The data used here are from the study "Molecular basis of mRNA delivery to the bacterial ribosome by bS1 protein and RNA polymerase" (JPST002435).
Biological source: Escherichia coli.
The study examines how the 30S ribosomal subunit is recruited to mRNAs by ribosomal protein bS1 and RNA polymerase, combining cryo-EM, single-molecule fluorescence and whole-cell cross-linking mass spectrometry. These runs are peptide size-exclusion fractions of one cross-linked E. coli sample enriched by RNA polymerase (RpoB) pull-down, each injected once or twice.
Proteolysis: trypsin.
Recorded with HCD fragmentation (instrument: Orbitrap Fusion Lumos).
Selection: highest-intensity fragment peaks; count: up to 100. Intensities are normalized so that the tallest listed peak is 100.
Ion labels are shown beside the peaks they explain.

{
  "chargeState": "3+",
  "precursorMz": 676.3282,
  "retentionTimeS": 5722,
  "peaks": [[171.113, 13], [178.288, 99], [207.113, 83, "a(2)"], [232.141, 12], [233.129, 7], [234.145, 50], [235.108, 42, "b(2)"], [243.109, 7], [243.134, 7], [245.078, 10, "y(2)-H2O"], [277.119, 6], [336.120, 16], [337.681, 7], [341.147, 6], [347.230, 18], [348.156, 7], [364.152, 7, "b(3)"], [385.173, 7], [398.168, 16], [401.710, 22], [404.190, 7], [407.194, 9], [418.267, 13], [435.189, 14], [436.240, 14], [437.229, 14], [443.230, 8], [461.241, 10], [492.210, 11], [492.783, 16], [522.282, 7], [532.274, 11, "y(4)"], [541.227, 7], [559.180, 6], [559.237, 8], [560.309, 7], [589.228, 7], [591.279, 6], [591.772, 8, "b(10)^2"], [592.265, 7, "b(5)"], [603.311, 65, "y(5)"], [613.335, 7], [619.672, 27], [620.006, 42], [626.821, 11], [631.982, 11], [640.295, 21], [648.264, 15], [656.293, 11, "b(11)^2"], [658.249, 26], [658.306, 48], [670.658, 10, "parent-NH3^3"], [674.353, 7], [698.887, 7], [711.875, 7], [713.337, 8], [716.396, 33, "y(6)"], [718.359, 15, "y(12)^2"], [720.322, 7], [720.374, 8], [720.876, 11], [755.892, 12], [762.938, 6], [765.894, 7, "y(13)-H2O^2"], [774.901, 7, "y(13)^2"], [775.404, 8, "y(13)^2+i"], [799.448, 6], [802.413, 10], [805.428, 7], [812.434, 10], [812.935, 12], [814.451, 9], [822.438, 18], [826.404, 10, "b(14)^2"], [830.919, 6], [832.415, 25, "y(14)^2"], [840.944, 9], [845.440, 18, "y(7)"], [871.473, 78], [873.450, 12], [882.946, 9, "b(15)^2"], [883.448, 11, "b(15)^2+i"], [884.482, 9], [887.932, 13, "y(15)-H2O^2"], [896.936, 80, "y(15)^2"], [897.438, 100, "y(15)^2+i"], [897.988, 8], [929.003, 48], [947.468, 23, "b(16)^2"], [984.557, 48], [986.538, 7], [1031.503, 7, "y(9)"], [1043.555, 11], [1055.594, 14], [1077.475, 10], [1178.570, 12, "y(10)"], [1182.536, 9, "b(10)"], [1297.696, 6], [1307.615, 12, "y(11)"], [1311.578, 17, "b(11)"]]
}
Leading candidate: SFEDIKEFGEEIARLED
Match probability: 99%
Modified residues: none
Molecular formula: C89H135N21O33
Bonds covered: 14 of 16
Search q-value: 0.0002
Source protein: Transcriptional repressor NrdR (nrdR, P0A8D2)
Protein positions: 133-149
Organism: Escherichia coli
Order not fixed by the main ion series: S1-F2, G9-E10